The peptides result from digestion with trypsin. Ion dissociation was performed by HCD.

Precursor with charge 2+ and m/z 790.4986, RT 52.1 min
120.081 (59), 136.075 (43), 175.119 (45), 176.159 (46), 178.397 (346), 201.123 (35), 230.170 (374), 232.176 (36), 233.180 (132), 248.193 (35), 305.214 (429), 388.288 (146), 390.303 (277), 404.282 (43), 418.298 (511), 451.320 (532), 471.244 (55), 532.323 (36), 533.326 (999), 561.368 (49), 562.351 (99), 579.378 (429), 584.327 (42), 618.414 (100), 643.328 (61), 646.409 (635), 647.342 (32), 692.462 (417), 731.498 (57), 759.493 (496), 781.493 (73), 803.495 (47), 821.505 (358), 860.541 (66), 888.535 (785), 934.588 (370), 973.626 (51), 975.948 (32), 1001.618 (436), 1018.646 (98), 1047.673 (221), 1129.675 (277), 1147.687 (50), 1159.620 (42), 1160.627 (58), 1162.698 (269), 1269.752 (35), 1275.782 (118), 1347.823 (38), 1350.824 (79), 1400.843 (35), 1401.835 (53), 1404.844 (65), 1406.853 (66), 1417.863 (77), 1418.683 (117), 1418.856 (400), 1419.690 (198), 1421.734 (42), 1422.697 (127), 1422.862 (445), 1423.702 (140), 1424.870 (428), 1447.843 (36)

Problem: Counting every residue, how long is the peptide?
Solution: The peptide is 8 residues long.

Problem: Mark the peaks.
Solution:
451.320	y1 +K[TMTpro]
579.378	y2 +Q
692.462	y3 +L
821.505	y4 +E
934.588	y5 +I
1047.673	y6 +I
1162.698	y7 +D
418.298	b1 +[TMTpro]-I
533.326	b2 +D
646.409	b3 +I
759.493	b4 +I
888.535	b5 +E
1001.618	b6 +L
1129.675	b7 +Q
561.368	y2-18
562.351	y2-17
803.495	y4-18
390.303	a1
618.414	a3
731.498	a4
860.541	a5
973.626	a6
781.493	parent-18^2+
471.244	internal-DIIE
305.214	whole tag

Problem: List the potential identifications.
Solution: [TMTpro]-IDIIELQK[TMTpro] (high, 99%)

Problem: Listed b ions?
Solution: b1, b2, b3, b4, b5, b6 and b7.